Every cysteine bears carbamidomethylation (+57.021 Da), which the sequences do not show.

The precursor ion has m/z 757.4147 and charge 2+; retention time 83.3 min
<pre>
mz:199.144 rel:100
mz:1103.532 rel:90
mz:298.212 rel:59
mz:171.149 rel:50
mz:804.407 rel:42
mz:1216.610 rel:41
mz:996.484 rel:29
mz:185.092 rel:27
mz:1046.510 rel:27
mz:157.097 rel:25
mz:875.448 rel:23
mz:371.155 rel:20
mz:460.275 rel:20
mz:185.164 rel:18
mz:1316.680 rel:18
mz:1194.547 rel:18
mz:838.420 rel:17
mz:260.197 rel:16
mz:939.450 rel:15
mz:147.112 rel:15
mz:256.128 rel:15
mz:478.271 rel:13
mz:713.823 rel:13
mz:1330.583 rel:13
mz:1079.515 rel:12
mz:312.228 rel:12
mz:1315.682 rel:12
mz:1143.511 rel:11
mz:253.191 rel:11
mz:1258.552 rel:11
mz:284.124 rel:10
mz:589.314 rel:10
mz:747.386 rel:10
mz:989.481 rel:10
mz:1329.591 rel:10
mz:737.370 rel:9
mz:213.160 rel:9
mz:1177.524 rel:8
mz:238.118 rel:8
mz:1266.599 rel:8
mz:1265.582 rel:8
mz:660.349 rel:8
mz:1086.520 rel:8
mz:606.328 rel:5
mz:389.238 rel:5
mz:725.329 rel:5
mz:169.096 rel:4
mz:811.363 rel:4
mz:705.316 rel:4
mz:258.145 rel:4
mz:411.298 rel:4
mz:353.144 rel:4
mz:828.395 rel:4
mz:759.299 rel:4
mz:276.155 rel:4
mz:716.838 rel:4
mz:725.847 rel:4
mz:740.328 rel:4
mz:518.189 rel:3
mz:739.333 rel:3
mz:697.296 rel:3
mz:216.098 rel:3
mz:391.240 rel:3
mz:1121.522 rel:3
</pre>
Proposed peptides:
- VVVLGGNAGSAEALEK, confident
PTMs: none | Formula: C65H112N18O23 | Precursor mass error: +0.0 ppm | Share of listed intensity explained: 60% | Backbone bonds with an ion: 14 of 15 | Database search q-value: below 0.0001 | Protein's organism: Bdellovibrio bacteriovorus | Residues the ladder does not order: none
Annotation:
199.144 → b2
1103.532 → y12
298.212 → b3
171.149 → a2
804.407 → y8
1216.610 → y13
1046.510 → y11
875.448 → y9
460.275 → y4
185.164 → internal VL-CO
1316.680 → y14 M+1
147.112 → y1
312.228 → internal VVL
1315.682 → y14
589.314 → y5
747.386 → y7
989.481 → y10
213.160 → internal VL
660.349 → y6
389.238 → y3
258.145 → y2-H2O
411.298 → b4
276.155 → y2
216.098 → internal AGS

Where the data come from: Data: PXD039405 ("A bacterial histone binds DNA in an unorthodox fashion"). Conditions of this sample: organism: Bdellovibrio bacteriovorus; material: cells; extract: whole cell extract; method: Q Exactive, HCD, 120 min gradient. Peptides were generated by digestion with trypsin. Fragmentation technique: HCD.